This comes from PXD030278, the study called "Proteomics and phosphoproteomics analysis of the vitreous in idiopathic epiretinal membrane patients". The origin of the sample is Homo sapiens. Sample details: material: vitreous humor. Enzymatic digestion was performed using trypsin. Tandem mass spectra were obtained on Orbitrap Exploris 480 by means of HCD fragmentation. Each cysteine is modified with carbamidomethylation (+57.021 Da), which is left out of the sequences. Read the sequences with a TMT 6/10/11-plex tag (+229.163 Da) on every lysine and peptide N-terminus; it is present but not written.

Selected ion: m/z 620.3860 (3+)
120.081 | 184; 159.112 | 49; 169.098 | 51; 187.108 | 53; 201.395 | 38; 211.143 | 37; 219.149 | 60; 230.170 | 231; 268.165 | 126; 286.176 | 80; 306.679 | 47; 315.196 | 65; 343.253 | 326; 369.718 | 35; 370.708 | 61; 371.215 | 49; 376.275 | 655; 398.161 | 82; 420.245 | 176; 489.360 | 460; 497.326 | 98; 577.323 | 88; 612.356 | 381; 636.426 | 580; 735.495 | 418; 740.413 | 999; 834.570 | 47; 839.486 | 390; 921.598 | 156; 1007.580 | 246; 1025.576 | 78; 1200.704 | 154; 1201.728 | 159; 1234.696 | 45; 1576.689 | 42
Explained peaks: 376.275 y1 +K, 489.360 y2 +I, 636.426 y3 +F, 735.495 y4 +V, 834.570 y5 +V, 921.598 y6 +S, 343.253 b1 +I, 497.326 b3 +PG, 612.356 b4 +D, 740.413 b5 +Q, 839.486 b6 +V, 1025.576 b8 +VS, 1007.580 b8-H2O, 159.112 int VS-CO, 169.098 int VS-H2O, 187.108 int VS, 268.165 int VVS-H2O, 286.176 int VVS, 120.081 imm(F), 230.170 tag ion
Peptide: IPGDQVVSVVFIK
How sure: very strong
Could also be: -
Mods: only the fixed ones | Precursor error: +1.5 ppm | Bonds covered: 11 of 12 | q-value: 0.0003 | Source protein: Basement membrane-specific heparan sulfate proteoglycan core protein (HSPG2, P98160) | Residues: 126-138 | Taxon: Homo sapiens | Order not shown by the fragments: P2-G3